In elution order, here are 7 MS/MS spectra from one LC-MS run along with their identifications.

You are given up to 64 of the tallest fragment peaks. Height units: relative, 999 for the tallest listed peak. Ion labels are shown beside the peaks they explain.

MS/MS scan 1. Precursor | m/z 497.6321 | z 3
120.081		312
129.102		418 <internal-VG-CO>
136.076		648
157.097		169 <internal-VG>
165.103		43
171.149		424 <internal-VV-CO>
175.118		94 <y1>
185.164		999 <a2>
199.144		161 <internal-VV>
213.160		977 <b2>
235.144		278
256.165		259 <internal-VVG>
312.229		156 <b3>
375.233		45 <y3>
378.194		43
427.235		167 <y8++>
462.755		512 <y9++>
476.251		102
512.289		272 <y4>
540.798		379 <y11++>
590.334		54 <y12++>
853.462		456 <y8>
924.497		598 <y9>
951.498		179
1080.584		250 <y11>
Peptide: LVVVGVAGGNLHSIR
Estimated confidence: 0.99
Protein: Precorrin-3B C17-methyltransferase (cobJ, Q88DJ9)
Residues whose order the peaks leave open: L1-V2, G5-V6, G8-L11, S13-I14

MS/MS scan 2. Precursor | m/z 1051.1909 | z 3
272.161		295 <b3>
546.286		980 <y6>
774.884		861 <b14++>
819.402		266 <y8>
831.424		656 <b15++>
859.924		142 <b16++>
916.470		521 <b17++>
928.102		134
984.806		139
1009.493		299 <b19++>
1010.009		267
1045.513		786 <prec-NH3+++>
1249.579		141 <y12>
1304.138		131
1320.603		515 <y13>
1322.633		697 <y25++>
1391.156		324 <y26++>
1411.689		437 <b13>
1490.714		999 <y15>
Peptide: TVAVHSTADRELMHLGLADESVC(+57.02)IGPASSK
Estimated confidence: 0.90
Protein: Biotin carboxylase (accC, Q88QD6)
Residues whose order the peaks leave open: T1-A3, S6-M13, E20-V22, C23-I24, G25-K30

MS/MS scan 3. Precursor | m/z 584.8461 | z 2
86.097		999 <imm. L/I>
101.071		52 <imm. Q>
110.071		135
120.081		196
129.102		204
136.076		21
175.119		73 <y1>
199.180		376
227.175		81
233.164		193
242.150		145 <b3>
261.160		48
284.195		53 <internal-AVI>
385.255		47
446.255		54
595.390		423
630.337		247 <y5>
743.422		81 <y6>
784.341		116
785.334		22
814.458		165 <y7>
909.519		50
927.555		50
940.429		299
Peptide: AAVIALPVQMR
Estimated confidence: 0.99
Protein: Thiopurine S-methyltransferase (tpm, Q88LQ9)
Residues whose order the peaks leave open: A1-V3, P7-M10

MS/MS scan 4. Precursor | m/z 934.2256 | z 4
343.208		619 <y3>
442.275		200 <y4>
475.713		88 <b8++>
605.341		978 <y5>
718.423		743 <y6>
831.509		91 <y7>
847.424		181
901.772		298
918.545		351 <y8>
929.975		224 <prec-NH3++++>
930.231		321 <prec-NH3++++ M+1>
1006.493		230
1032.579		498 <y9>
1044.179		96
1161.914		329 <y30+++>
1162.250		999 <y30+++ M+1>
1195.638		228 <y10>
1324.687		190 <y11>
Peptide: HIGHDFENPLAWSHNKVEGKLEYNSLLYVPAR
Estimated confidence: 0.90
Protein: Chaperone protein HtpG (htpG, Q88FB9)
Residues whose order the peaks leave open: H1-I2, G3-N8, P9-L21, P30-R32

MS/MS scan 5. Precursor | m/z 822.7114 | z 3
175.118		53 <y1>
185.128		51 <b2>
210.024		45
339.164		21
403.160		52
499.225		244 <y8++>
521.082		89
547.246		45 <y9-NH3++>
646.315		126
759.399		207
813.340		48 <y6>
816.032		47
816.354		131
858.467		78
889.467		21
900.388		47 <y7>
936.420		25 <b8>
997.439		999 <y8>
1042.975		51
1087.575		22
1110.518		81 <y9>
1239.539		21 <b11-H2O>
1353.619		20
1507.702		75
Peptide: ALEYAEQMGYTVIPSC(+57.02)SYVER
Estimated confidence: 0.90
Protein: N-acetyltransferase domain-containing protein (PP_2323, Q88KG7)
Residues whose order the peaks leave open: A1-L2, E3-M8, G9-V12, C16-E20

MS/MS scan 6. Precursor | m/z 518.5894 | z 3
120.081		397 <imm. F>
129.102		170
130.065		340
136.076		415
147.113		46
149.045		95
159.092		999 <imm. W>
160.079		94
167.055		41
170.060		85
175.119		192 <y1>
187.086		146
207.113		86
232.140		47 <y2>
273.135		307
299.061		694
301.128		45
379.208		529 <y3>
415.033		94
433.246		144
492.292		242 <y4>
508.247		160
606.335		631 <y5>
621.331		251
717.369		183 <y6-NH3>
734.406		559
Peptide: MTTQTAWQNLFGR
Estimated confidence: 0.99
Protein: Phosphoenolpyruvate carboxykinase (ATP) (pckA, A5VX32)
Residues whose order the peaks leave open: M1-Q8

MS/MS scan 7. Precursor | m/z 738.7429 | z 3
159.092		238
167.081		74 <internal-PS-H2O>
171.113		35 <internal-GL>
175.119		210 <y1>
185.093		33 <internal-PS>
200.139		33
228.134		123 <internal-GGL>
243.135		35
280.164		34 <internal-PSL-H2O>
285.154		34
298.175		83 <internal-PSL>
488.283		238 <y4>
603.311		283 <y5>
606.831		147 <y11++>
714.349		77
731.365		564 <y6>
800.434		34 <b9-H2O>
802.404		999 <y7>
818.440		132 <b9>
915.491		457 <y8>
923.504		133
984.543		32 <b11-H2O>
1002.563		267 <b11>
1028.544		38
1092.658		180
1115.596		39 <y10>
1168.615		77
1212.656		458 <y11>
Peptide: LSGGLLGGYLAPSLLAQDLAER
Estimated confidence: 0.90
Protein: Cytochrome c family protein (PP_4232, Q88F66)
Residues whose order the peaks leave open: L1-Y9, L10-A11, S13-L14, L19-E21

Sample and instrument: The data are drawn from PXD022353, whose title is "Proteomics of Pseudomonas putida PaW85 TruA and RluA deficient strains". Taxon: Pseudomonas putida KT2440. Recorded for this sample: strain: PaW85 (KT2440 isogenic); material: whole cells; genotype: wild type; medium: M9 glucose + casamino acids; time: mid-log phase. Enzyme: trypsin. MS instrument: LTQ Orbitrap XL.